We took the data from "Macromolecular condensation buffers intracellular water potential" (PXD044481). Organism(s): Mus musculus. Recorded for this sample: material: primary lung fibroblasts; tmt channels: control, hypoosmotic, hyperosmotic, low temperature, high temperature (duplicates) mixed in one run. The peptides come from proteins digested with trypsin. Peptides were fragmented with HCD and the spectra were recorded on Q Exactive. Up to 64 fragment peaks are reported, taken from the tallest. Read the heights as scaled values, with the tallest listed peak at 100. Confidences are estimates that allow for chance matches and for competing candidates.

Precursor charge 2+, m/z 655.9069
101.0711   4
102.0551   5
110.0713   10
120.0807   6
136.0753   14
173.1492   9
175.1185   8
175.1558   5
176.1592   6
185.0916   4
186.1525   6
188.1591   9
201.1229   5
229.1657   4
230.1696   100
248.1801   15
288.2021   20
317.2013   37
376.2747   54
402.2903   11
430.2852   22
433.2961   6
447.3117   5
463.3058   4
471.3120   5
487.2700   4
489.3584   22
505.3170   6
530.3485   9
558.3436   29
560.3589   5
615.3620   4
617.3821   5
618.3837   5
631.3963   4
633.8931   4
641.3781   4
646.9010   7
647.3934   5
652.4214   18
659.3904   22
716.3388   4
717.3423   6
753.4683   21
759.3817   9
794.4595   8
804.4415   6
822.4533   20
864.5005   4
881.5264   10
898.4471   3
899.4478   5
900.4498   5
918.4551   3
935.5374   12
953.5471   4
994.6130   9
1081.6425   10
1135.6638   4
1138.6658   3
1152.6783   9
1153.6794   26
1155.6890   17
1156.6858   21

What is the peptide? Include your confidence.
(+229.16)-SLQTYLK(+229.16)
Assignment confidence: 99%
Other contenders: none

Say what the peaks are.
101.0711 Imm-Q; 136.0753 Imm-Y; 230.1696 whole tag; 317.2013 b1; 376.2747 y1; 402.2903 a2; 430.2852 b2; 489.3584 y2; 530.3485 a3; 558.3436 b3; 631.3963 a4; 641.3781 b4-18; 646.9010 precursor-18^2+; 647.3934 precursor-17^2+; 652.4214 y3; 659.3904 b4; 753.4683 y4; 794.4595 a5; 804.4415 b5-18; 822.4533 b5; 864.5005 y5-17; 881.5264 y5; 935.5374 b6; 994.6130 y6

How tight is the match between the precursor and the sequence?
Compared with the calculated m/z (655.9078), the error amounts to -1.4 ppm.

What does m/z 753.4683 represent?
The peak at m/z 753.4683 is y4: the last 4 residues (TYLK), charge 1+.

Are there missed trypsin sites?
The peptide contains none.

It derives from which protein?
CLIP-associating protein 2 (Clasp2, Q8BRT1), residues 309 to 315.